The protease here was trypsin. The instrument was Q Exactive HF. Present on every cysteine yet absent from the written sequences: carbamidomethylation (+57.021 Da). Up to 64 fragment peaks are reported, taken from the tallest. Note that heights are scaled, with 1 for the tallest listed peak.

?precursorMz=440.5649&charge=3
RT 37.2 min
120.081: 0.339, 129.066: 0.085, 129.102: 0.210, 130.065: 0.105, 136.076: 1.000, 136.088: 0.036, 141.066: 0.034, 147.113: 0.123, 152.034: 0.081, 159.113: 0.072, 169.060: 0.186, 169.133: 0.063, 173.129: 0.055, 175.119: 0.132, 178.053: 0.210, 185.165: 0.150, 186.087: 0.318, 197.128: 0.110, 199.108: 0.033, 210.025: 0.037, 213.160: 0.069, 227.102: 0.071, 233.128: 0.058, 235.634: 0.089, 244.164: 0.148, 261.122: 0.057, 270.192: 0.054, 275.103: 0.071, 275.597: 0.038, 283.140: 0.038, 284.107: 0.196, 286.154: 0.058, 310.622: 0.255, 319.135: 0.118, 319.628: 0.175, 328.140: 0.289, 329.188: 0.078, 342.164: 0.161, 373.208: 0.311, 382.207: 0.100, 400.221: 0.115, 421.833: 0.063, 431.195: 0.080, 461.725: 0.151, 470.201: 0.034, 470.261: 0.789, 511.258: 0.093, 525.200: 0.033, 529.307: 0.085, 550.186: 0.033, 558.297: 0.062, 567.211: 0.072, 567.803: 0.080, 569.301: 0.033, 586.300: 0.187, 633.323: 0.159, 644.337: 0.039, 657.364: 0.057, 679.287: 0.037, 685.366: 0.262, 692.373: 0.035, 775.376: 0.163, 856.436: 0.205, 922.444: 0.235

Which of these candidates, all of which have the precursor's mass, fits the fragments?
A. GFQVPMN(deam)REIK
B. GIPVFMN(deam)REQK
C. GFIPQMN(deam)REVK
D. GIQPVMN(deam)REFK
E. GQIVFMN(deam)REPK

Candidate E: GQIVFMN(deam)REPK.

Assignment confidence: secure
Annotation: 120.081: immonium F | 129.102: y1-H2O | 147.113: y1 | 169.060: b2-NH3 | 186.087: b2 | 244.164: y2 | 373.208: y3 | 461.725: y7^2 | 511.258: y8^2 | 529.307: y4 | 567.803: y9^2 | 644.337: y5 | 775.376: y6 | 922.444: y7